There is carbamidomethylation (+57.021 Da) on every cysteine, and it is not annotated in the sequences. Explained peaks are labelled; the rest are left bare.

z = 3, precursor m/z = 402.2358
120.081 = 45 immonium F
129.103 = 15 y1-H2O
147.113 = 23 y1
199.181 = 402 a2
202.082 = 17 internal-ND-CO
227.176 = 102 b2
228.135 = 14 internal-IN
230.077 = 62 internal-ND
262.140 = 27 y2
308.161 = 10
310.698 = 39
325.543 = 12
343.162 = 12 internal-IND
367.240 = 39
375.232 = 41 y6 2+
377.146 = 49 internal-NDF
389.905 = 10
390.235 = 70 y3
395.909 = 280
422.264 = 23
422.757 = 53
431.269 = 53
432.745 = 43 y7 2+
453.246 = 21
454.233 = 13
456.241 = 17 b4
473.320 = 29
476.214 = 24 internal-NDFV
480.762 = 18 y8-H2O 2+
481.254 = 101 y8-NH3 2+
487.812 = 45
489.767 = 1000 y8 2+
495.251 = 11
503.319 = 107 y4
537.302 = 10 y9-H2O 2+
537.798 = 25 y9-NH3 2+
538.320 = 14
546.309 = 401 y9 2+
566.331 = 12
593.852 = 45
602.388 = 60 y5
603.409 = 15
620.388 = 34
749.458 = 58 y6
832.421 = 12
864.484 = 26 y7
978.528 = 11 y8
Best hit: LINDFVIKDK
Chance of being right: 0.99
Mods: none
Molecular formula: C56H93N13O16
Calculated monoisotopic mass: 1203.6863 Da
Mass error: -0.6 ppm
Share of listed intensity explained: 78%
Bonds covered: 9 of 9
Observed mass: 1203.686 Da
Stretches of unproven order: none

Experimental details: Sample details: run type: standard. These are HCD spectra. Source: synthetic peptides.